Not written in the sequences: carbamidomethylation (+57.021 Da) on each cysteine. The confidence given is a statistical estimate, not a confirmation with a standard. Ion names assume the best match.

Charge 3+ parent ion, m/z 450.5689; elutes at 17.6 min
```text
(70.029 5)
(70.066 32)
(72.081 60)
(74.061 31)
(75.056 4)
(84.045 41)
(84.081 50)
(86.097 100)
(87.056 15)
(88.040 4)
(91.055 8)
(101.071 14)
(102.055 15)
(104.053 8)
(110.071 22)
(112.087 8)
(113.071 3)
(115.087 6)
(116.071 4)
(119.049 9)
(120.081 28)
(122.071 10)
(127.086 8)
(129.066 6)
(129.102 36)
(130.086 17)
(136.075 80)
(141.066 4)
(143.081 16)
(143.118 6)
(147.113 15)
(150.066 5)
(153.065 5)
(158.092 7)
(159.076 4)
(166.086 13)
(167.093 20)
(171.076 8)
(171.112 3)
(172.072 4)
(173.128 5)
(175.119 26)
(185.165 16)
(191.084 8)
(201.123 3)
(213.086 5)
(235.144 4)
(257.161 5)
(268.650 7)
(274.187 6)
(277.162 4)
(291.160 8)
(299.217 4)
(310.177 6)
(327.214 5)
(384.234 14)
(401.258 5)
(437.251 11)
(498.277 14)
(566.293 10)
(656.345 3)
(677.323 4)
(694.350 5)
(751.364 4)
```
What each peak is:
y(1)	175.119
y(2)	274.187
y(3)	437.251
y(4)	566.293
y(5)	694.350
b(3)	327.214
b(4)	384.234
b(5)	498.277
b(7)	656.345
y(1)-NH3	158.092
y(2)-NH3	257.161
y(5)-NH3	677.323
b(6)-H2O²⁺	291.160
a(3)	299.217
immonium V	72.081
immonium T	74.061
immonium E-H2O	84.045
immonium L/I	86.097
immonium N	87.056
immonium Q	101.071
immonium E	102.055
immonium R-NH3	112.087
immonium Y	136.075
What it could be:
#1 RGIGNTGQEYVR (99%)
Formula: C56H92N20O19
Theoretical neutral mass: 1348.6848 Da
Explained intensity: 53%
Bonds covered: 8 of 11
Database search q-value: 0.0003
Measured neutral mass: 1348.685 Da
Order not shown by the fragments: R1-I3, T6-G7

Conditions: The digestion used trypsin. The peptide ions were fragmented by HCD.